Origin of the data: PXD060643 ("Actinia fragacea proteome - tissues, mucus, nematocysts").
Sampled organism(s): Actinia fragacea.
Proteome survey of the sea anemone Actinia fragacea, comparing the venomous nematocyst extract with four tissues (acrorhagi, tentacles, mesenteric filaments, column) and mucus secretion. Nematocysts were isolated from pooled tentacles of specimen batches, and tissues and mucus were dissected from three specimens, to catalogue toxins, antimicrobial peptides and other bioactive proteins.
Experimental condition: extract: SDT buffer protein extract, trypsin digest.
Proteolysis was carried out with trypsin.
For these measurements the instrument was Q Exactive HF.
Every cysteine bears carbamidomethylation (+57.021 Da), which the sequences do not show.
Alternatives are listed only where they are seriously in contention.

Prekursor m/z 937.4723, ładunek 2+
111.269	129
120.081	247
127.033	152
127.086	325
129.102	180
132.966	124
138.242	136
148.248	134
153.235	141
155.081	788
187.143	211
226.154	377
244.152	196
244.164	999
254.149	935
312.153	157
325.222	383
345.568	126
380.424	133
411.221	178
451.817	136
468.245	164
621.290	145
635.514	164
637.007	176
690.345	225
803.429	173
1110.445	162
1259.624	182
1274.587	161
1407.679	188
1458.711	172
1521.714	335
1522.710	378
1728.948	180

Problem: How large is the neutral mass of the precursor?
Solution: Computed: 1872.930 Da. Method: (m/z − 1.00728) × 2.

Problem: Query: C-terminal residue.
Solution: That is lysine (K).

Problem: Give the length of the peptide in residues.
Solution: The peptide has 17 residues.

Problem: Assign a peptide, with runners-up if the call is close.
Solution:
1. GPVVDFAEQQIGM(+15.99)EIPK, 99%

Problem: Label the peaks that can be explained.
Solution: 244.164 y2, 254.149 b3, 155.081 b2, 1522.710 y13 iso1, 226.154 a3, 1521.714 y13, 127.086 a2, 120.081 imm(F), 690.345 y6, 1259.624 y11, 129.102 y1-H2O, 411.221 PVVD internal, 803.429 y7, 468.245 b5

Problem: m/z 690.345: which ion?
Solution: At m/z 690.345 the ion is y6, which denotes the last 6 residues (GMEIPK), charge 1+.

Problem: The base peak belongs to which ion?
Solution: m/z 244.164 is identified as y2, representing the last 2 residues (PK), charge 1+.